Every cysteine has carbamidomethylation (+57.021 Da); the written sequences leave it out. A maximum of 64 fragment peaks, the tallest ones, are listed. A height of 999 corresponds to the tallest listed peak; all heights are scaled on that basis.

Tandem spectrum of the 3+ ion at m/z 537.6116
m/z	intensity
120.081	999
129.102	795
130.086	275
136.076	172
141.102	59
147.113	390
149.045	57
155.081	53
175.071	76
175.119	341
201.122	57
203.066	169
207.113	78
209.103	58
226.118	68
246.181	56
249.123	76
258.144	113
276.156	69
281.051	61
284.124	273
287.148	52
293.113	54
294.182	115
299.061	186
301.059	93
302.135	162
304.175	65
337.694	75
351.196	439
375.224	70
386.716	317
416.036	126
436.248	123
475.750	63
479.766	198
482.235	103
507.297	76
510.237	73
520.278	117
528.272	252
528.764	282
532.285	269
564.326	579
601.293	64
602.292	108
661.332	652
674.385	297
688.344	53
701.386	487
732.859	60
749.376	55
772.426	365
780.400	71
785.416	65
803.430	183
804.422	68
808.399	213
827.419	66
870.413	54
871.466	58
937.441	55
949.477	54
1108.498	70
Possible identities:
* FRLN[+0.9840]EFEGNKVEK [very strong]
Calculated monoisotopic mass: 1609.8100 Da
Precursor error: +1.8 ppm
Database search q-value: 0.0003
Organism: Dicentrarchus labrax
Order taken from the database: F1-R2, L3-N4, G8-N9
Fragment assignments: 147.113 = y1+ | 276.156 = y2+ | 375.224 = y3+ | 674.385 = y6+ | 337.694 = y6++ | 803.430 = y7+ | 475.750 = y8++ | 304.175 = b2+ | 532.285 = b4+ | 661.332 = b5+ | 808.399 = b6+ | 937.441 = b7+ | 1108.498 = b9+ | 732.859 = b12++ | 129.102 = y1-H2O+ | 130.086 = y1-NH3+ | 258.144 = y2-H2O+ | 785.416 = y7-H2O+ | 287.148 = b2-NH3+ | 780.400 = a6+ | 120.081 = immonium F

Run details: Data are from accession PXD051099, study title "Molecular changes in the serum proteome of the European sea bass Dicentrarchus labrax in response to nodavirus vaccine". The specimen is from Dicentrarchus labrax. Experimental condition: material: blood serum. Protein digestion was performed with trypsin. Mass spectrometer used: Orbitrap Exploris 480.